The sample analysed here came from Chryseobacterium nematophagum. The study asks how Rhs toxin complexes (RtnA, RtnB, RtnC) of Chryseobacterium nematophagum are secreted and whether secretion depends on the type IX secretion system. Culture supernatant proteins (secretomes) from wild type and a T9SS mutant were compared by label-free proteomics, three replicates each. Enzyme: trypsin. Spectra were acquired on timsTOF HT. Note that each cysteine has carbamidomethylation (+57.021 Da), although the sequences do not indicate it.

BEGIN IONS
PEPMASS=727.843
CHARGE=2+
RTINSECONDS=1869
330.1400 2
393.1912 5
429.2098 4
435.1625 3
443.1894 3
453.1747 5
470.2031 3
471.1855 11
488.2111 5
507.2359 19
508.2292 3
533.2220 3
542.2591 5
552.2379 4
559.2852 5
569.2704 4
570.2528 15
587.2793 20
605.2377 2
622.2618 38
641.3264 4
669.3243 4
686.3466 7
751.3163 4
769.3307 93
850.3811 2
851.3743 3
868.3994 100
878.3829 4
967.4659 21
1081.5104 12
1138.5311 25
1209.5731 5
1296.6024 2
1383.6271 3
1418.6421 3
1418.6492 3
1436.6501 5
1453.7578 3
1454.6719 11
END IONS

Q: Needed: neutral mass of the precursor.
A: 1453.671 Da, calculated as (m/z − 1.00728) × 2.

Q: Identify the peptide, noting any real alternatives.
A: ASSAGNVVFN(deam)NSMR 0.95

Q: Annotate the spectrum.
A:
internal SAGN: 330.1400
y3: 393.1912
b6-H2O: 470.2031
b6-NH3: 471.1855
b6: 488.2111
y4: 507.2359
a7: 559.2852
b7-H2O: 569.2704
b7-NH3: 570.2528
b7: 587.2793
y5-NH3: 605.2377
y5: 622.2618
b8-NH3: 669.3243
b8: 686.3466
y6-H2O: 751.3163
y6: 769.3307
y7-H2O: 850.3811
y7-NH3: 851.3743
y7: 868.3994
y8: 967.4659
y9: 1081.5104
y10: 1138.5311
y11: 1209.5731
y12: 1296.6024
y13: 1383.6271
p: 1454.6719

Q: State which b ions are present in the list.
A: b6, b7 and b8.

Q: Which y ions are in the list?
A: y3, y4, y5, y6, y7, y8, y9, y10, y11, y12 and y13.

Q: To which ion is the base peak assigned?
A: The annotation at m/z 868.3994 is y7, which stands for the last 7 residues (VFNNSMR), charge 1+.

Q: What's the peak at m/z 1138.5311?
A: Identity of m/z 1138.5311: y10 - the last 10 residues (GNVVFNNSMR), charge 1+.